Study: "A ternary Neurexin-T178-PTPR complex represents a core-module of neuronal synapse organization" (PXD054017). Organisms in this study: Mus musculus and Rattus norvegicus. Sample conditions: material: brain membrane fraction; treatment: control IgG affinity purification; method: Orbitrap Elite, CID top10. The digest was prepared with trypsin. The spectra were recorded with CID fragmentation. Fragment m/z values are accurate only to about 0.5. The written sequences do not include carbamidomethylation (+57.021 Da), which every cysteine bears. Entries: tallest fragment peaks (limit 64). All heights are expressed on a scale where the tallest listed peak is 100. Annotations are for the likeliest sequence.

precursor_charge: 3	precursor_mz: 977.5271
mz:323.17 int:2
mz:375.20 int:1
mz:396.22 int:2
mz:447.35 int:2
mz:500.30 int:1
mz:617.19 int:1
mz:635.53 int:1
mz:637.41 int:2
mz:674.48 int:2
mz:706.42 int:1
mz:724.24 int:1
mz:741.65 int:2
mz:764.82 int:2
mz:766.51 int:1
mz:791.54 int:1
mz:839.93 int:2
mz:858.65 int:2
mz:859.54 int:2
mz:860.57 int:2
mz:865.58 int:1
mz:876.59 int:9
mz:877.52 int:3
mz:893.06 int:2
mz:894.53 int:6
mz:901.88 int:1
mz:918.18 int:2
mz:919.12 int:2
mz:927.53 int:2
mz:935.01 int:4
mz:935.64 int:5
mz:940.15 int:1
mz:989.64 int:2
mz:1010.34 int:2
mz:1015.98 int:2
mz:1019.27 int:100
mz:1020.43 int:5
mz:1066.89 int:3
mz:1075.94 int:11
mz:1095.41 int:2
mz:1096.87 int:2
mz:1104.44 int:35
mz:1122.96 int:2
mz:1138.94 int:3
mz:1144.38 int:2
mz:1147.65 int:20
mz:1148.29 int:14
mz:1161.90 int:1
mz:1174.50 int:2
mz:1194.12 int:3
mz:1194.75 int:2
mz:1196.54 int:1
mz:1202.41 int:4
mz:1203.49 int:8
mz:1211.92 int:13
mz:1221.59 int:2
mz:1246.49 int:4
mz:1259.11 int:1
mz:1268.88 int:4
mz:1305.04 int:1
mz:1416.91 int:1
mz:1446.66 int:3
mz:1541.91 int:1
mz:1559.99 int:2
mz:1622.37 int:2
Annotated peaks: 858.65 is y8-H2O, 876.59 is y8 or b8-H2O, 894.53 is b8, 935.01 is y17(2+), 1019.27 is y19(2+), 1075.94 is y20(2+), 1104.44 is y21(2+), 1147.65 is y22(2+), 1211.92 is y23(2+), 1246.49 is y11
Peptide matches:
* TFFLQSGLPAPVLAEIWALSDLNKDGK | very high
Modifications: none; Calculated mass: 2929.5589 Da; Precursor error: +0.2 ppm; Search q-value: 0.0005